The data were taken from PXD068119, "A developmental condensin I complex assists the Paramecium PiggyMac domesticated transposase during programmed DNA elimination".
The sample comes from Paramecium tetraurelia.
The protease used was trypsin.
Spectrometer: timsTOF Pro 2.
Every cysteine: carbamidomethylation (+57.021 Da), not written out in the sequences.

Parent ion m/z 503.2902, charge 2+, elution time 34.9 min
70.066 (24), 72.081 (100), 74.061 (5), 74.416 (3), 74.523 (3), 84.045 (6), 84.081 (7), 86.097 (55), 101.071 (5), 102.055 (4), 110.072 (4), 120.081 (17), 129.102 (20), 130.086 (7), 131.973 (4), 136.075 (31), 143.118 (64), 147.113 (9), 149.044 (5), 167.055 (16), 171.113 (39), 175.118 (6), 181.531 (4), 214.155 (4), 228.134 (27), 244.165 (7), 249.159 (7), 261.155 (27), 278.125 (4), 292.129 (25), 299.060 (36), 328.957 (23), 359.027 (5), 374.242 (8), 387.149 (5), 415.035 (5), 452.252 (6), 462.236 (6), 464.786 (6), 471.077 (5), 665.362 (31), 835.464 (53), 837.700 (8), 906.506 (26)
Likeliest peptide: VAGLYQINK
Certainty: high, 99%
Other possibilities: n/a
Formula: C46H76N12O13
Error: +0.4 ppm
Matched intensity: 72%
Backbone bonds with an ion: 7 of 8
Taxon: Paramecium tetraurelia
Neutral mass: 1004.566 Da
Stretches of unproven order: Y5-Q6
Annotation:
147.113 → y1+
261.155 → y2+
374.242 → y3+
665.362 → y5+
835.464 → y7+
906.506 → y8+
171.113 → b2+
228.134 → b3+
129.102 → y1-H2O+
130.086 → y1-NH3+
143.118 → a2+
292.129 → int YQ
462.236 → int GLYQ
72.081 → imm. V
84.045 → imm. Q-NH3
84.081 → imm. K-NH3
86.097 → imm. L/I
101.071 → imm. Q
136.075 → imm. Y